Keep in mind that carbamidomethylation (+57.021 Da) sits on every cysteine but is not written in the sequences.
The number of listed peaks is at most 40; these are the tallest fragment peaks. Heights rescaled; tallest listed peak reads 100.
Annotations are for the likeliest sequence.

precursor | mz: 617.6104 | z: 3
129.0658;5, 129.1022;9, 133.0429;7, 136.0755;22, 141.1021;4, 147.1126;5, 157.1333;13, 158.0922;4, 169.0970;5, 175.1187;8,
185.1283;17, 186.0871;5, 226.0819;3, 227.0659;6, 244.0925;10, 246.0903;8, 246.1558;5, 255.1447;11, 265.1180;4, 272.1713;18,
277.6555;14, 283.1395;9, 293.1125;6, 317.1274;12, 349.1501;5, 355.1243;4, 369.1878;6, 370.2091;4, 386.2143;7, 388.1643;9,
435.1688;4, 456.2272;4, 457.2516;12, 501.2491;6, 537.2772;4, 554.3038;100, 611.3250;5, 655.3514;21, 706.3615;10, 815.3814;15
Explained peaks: 133.0429 = immonium C(cam), 136.0755 = immonium Y, 141.1021 = int PA-CO, 157.1333 = a2, 158.0922 = y1-NH3, 169.0970 = int PA, 175.1187 = y1, 185.1283 = b2, 186.0871 = int NA, 244.0925 = int DQ, 246.0903 = int MN, 255.1447 = y2-NH3, 265.1180 = int YE-CO, 272.1713 = y2, 277.6555 = y5^2, 283.1395 = int PAN, 293.1125 = int YE, 317.1274 = int AMN, 349.1501 = int NAY, 369.1878 = y3-NH3, 386.2143 = y3, 388.1643 = int AMNA, 457.2516 = y4, 501.2491 = b5, 537.2772 = y5-NH3, 554.3038 = y5, 655.3514 = y6, 815.3814 = y7
Sequence: IAMNAYEDQCTPANPR - near certain, 99%
Formula: C76H119N23O27S2; Calculated mass: 1849.8087 Da; Mass error: +0.4 ppm; Explained intensity: 85%; Bonds covered: 9 of 15; Measured neutral mass: 1849.809 Da; Stretches of unproven order: I1-A2, M3-A5, Y6-Q9

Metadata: Digest: trypsin. The fragmentation method was HCD, and the measurements were made on Q Exactive.